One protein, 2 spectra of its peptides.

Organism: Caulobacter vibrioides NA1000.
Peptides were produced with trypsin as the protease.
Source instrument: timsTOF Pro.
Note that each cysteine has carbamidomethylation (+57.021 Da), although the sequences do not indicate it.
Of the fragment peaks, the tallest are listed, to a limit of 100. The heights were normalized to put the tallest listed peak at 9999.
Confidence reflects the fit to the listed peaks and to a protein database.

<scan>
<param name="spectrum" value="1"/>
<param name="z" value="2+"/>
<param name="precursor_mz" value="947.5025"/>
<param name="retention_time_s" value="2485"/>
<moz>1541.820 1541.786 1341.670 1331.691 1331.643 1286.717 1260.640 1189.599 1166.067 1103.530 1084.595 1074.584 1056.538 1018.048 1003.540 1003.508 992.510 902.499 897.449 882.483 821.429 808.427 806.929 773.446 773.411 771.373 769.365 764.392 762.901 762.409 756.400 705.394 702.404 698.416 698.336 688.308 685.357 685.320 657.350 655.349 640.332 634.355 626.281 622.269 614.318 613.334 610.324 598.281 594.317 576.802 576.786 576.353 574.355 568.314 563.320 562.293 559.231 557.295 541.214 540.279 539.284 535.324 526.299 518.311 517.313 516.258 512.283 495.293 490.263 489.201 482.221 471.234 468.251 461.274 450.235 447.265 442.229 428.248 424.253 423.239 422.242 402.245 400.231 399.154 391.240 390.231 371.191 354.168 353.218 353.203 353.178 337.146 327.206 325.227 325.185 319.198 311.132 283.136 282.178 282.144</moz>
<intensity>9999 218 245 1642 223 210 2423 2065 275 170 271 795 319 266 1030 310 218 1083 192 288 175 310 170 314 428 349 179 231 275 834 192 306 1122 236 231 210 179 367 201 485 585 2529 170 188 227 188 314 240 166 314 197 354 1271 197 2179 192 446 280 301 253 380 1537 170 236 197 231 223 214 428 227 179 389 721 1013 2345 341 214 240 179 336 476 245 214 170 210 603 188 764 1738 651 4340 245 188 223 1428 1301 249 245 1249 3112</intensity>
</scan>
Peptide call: [-17.0265]-QVAAPLAADATEAQIAAATK (0.99)
Explained peaks: 1541.82 y16, 353.18 b4, 282.14 b3, 634.36 b7, 1260.64 y13, 450.24 b5, 563.32 b6, 1189.60 y12, 353.22 internal AAPL, 1331.69 y14, 535.32 a6, 325.19 a4, 319.20 y3, 574.36 y6, 702.40 y7, 902.50 y9, 1003.54 y10, 461.27 y5, 762.41 y16-H2O++, 1074.58 y11, 390.23 y4, 422.24 a5, 539.28 internal PLAADA, 773.45 y8, 705.39 b8, 762.90 y16-NH3++, 992.51 b11, 442.23 internal EAQI, 657.35 y14-H2O++, 371.19 internal LAAD, 806.93 y17++, 1103.53 b12-H2O

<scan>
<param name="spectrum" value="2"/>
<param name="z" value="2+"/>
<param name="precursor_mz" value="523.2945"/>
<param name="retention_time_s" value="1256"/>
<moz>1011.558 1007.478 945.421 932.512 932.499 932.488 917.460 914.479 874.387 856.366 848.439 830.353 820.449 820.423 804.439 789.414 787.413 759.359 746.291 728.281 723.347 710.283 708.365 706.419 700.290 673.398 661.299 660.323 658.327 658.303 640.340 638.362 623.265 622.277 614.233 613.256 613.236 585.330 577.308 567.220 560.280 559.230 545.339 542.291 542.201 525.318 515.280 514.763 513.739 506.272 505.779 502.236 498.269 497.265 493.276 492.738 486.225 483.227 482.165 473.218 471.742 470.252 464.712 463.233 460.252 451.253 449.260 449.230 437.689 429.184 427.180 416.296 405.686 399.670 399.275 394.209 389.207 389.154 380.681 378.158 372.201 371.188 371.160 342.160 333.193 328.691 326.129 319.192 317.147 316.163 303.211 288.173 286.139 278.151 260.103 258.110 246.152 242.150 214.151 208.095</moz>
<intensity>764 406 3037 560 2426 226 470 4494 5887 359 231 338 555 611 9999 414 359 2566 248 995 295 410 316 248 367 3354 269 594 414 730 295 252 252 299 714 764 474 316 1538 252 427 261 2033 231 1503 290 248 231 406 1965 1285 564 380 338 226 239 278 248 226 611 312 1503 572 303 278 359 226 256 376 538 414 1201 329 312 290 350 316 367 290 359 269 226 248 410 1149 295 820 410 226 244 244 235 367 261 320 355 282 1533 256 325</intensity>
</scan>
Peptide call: LQMQELKR (0.99)
Explained peaks: 804.44 y6, 914.48 y7-H2O, 673.40 y5, 932.50 y7, 545.34 y4, 242.15 b2, 416.30 y3, 502.24 internal MQEL, 787.41 y6-NH3, 394.21 y6-NH3++, 328.69 y5-NH3++, 399.28 y3-NH3, 303.21 y2

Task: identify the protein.
Parvulin-like PPIase (CCNA_01759, A0A0H3C8Y4).

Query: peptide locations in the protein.
LQMQELKR (107-114), QVAAPLAADATEAQIAAATK (316-335).

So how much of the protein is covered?
They cover 6% of the protein, 28 of its 449 residues.